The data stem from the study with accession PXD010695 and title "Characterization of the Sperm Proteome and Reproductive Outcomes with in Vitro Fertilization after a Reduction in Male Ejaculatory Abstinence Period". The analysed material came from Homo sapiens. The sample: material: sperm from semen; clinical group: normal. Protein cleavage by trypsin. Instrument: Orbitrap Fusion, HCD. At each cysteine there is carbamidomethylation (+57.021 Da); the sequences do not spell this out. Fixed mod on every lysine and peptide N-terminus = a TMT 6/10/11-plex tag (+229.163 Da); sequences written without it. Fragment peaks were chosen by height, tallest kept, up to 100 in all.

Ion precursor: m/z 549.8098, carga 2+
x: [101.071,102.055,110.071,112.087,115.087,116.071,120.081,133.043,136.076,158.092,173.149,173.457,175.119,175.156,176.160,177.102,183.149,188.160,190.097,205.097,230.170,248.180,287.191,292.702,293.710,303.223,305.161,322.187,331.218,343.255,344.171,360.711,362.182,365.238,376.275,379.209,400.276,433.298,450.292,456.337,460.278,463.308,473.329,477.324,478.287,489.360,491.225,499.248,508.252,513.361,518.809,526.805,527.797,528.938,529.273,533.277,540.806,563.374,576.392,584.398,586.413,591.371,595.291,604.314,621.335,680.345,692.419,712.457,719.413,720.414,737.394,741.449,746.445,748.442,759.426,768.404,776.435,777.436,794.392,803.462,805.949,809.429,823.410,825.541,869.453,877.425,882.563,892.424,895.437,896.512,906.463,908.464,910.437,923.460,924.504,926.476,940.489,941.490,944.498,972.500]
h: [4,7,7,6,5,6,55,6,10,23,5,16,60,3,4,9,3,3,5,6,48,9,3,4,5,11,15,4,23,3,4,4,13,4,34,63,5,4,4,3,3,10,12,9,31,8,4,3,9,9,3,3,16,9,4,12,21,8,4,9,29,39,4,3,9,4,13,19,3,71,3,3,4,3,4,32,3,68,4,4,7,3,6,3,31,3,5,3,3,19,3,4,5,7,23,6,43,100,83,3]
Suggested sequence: TFLEGFR
ID confidence: high
PTMs: only the fixed ones; Chemical formula: C49[13C]4H80N11[15N]O13; Monoisotopic mass: 1097.6072 Da; Precursor error: -2.0 ppm; Backbone bonds with an ion: 6 of 6; Protein: Brefeldin A-inhibited guanine nucleotide-exchange protein 2 (ARFGEF2, Q9Y6D5); Position in protein: 728-734; Neutral mass: 1097.605 Da; Residues the ladder does not order: none
Assigned peaks: {"y1": 175.119, "y2": 322.187, "y3": 379.209, "y4": 508.252, "y5": 621.335, "y6": 768.404, "b1": 331.218, "b2": 478.287, "b3": 591.371, "b4": 720.414, "b5": 777.436, "b6": 924.504, "y1-NH3": 158.092, "y2-NH3": 305.161, "y3-NH3": 362.182, "y4-NH3": 491.225, "y5-NH3": 604.314, "b2-H2O": 460.278, "b5-H2O": 759.426, "a1": 303.223, "a2": 450.292, "a3": 563.374, "a4": 692.419, "a6": 896.512, "parent-H2O(2+)": 540.806, "internal-GF-CO": 177.102, "internal-GF": 205.097, "imm E": 102.055, "imm R-NH3": 112.087, "imm F": 120.081, "whole tag": 230.170}